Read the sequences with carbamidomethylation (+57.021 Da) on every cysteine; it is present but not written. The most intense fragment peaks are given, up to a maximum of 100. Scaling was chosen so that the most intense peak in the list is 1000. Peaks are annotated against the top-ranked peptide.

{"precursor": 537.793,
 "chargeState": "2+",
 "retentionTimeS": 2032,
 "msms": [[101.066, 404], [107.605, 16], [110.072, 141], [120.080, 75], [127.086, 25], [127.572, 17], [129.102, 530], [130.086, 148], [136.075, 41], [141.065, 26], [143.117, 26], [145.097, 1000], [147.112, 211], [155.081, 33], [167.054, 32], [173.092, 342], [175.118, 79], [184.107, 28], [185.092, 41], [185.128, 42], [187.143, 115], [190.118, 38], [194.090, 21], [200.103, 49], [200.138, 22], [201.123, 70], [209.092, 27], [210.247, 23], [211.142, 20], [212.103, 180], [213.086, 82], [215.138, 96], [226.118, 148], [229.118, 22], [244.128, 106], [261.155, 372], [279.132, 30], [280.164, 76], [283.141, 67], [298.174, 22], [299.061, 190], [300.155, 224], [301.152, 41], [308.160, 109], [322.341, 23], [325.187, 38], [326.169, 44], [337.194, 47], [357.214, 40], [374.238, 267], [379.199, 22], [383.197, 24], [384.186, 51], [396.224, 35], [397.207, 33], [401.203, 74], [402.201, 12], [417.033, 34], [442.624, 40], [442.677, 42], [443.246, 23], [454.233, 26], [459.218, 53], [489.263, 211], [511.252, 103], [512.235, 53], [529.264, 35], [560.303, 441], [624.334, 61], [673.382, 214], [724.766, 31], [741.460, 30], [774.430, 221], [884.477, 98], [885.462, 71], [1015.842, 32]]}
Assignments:
129.102	y1-H2O
130.086	y1-NH3
145.097	a2
147.112	y1
155.081	b2-H2O
173.092	b2
185.128	int. IA
187.143	int. TI-CO
200.103	int. AQ
201.123	int. DL-CO
215.138	int. TI
229.118	int. DL
244.128	y2-NH3
261.155	y2
283.141	b3-H2O
300.155	int. IAD
301.152	b3
337.194	y6 2+
357.214	y3-NH3
374.238	y3
384.186	b4-H2O
401.203	int. TIAD
402.201	b4
443.246	y8-NH3 2+
489.263	y4
560.303	y5
673.382	y6
774.430	y7
884.477	y8-H2O
885.462	y8-NH3
Possible sequences:
1) TAQTIADLNK (99%)
Chemical formula: C45H79N13O17
Monoisotopic mass: 1073.5717 Da
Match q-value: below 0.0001
Protein match: ABC3 transporter permease C-terminal domain-containing protein (HMPREF9195_02080, A0AA87NKJ6)
Protein positions: 333-342
Measured neutral mass: 1073.571 Da
Order taken from the database: T1-A2

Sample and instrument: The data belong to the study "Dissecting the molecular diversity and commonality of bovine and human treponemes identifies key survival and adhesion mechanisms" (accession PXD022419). The sample: material: cell pellet. Digestion was done with trypsin. The instrument in this experiment was Q Exactive.